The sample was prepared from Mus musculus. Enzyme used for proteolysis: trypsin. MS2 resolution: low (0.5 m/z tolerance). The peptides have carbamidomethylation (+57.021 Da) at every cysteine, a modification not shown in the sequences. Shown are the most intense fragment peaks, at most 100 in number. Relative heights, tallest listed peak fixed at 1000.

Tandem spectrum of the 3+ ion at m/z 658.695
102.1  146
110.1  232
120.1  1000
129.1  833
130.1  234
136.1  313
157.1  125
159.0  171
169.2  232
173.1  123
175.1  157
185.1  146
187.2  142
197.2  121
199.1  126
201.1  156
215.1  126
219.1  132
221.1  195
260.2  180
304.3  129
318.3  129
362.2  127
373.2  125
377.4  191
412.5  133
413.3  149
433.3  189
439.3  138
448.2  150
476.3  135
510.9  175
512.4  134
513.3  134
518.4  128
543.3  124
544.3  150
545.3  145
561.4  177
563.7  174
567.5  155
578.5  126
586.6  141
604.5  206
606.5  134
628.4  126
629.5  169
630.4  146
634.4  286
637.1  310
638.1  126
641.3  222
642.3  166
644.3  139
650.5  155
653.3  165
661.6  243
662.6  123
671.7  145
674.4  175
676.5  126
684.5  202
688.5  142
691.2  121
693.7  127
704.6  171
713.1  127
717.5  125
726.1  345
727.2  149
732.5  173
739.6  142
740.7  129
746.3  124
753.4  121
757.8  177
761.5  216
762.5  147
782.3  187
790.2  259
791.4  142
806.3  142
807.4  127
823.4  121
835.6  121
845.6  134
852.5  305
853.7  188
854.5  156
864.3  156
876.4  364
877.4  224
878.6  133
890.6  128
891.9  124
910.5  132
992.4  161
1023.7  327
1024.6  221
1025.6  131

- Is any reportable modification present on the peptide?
  No.

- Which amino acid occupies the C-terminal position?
  Lysine (K)

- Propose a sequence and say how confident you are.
  TFKGSIFAVFDSIQSAKK
ID confidence: confident, 99%

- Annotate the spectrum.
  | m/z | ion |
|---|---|
| 120.1 | F immonium |
| 129.1 | y1-H2O |
| 221.1 | a2 |
| 433.3 | y4 |
| 476.3 | b9++ |
| 512.4 | y9++ |
| 544.3 | y5-NH3 |
| 561.4 | y5 |
| 634.4 | b6 |
| 674.4 | y6 |
| 761.5 | y7 |
| 852.5 | b8 |
| 853.7 | b8 isotope |
| 876.4 | y8 |
| 877.4 | y8 isotope |
| 1023.7 | y9 |
| 1024.6 | y9 isotope |